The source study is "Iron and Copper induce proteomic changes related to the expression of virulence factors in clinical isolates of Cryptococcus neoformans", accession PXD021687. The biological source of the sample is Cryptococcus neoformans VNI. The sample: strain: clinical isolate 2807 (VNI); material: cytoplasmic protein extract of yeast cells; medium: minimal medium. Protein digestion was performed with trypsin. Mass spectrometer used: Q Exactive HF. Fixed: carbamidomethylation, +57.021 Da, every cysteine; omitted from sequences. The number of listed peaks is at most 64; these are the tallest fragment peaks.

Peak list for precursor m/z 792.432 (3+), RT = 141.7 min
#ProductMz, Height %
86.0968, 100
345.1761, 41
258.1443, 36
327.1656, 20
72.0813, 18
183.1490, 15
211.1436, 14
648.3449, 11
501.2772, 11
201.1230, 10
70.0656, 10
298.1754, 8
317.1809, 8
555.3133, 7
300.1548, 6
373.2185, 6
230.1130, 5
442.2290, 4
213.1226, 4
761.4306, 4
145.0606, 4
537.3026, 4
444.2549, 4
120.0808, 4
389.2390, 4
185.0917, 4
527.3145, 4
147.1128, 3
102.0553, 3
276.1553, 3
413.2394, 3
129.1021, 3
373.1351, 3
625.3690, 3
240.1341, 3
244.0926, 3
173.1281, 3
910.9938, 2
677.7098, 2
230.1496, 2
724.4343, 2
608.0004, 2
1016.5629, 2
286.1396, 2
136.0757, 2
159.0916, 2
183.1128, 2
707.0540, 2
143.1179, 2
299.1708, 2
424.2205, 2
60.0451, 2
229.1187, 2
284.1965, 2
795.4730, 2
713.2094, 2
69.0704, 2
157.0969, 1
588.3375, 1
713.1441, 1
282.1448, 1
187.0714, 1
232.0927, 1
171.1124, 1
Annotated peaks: immonium L/I 86.10, b4+ 345.18, b3+ 258.14, b4-H2O+ 327.17, immonium V 72.08, PL-CO internal 183.15, PL internal 211.14, LS internal 201.12, immonium P 70.07, LSP internal 298.18, a4+ 317.18, b6+ 555.31, DLA internal 300.15, b5+ 442.23, b2+ 145.06, b6-H2O+ 537.30, y3+ 389.24, SP internal 185.09, a6+ 527.31, y1+ 147.11, immonium E 102.06, y2+ 276.16, AELV internal 413.24, y1-H2O+ 129.10, y5+ 625.37, b3-H2O+ 240.13, LS-CO internal 173.13, y17++ 910.99, a3+ 230.15, y6+ 724.43, LS-H2O internal 183.11, GL-CO internal 143.12, b5-H2O+ 424.22, a1+ 60.05, DL internal 229.12, LAV internal 284.20, y7+ 795.47, SP-CO internal 157.10, GL internal 171.11
Possible peptides: {"SGLSPLPSNSAELVDLAVHVIEK": "99%"}
Calculated mass: 2374.2744 Da
Matched intensity: 82%
Bonds covered: 11 of 22
Stretches of unproven order: S1-G2, P7-L16, H19-V20